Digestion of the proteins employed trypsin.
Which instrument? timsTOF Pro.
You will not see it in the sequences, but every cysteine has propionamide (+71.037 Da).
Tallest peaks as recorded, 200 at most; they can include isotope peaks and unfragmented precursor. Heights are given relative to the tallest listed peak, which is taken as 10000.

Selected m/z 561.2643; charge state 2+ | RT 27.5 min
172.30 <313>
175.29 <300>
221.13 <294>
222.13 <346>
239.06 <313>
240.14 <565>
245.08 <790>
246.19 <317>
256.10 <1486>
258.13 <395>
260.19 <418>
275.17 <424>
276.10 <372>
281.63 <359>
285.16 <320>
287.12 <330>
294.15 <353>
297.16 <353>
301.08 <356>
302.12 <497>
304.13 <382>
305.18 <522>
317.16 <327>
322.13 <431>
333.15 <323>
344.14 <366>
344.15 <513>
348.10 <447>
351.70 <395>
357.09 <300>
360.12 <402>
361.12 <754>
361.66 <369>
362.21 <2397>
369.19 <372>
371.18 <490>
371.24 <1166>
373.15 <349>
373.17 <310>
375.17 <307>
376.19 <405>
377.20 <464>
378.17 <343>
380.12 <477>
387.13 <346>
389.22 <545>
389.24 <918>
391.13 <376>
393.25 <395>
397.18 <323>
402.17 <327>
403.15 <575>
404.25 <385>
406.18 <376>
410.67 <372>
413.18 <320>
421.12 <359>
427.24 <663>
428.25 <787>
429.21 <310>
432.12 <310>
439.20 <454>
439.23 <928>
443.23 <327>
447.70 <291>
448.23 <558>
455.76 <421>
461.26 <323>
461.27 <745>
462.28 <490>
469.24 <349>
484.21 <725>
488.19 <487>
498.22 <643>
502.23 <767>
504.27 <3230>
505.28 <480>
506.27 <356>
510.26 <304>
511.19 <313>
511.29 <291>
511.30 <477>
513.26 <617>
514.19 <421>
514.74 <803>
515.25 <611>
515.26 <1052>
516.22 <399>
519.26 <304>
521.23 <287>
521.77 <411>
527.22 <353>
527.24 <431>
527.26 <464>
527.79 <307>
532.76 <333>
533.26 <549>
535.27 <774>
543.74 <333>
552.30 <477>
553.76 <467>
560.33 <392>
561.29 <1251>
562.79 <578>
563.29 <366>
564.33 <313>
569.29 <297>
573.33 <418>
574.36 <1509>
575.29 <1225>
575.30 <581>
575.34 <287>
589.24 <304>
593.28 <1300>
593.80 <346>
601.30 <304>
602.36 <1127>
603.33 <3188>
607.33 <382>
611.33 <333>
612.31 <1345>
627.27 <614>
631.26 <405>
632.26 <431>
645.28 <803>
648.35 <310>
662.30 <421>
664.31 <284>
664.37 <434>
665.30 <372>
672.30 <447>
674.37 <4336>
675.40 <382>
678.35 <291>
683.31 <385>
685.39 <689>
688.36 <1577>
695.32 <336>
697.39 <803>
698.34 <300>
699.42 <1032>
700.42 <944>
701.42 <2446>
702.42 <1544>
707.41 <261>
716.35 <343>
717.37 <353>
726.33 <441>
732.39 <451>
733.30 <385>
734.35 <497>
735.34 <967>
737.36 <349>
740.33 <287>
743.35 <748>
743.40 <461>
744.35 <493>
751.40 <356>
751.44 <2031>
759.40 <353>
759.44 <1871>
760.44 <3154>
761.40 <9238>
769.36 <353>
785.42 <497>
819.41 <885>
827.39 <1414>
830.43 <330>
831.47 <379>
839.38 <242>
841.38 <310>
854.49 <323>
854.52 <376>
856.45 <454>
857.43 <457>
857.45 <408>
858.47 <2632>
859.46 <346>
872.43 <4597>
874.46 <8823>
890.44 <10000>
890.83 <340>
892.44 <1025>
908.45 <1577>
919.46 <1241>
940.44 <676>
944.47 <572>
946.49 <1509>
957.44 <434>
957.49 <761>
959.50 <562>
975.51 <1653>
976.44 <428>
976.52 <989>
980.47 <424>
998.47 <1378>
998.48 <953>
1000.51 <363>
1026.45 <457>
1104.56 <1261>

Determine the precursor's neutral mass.
Neutral mass: 1120.514 Da; formula: (m/z − 1.00728) × 2.

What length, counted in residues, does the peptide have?
Residues: 10.

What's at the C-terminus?
Lysine [K].

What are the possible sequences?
{"GCESAVDELK": "firm, 99%"}

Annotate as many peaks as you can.
y(8) = 890.44 | y(7) = 761.40 | y(8)-H2O = 872.43 | y(6) = 674.37 | y(4) = 504.27 | y(5) = 603.33 | y(3) = 389.24 | b(3) = 361.12 | y(7)-H2O = 743.40 | int CES = 391.13

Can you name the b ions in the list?
b3.

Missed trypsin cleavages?
Zero.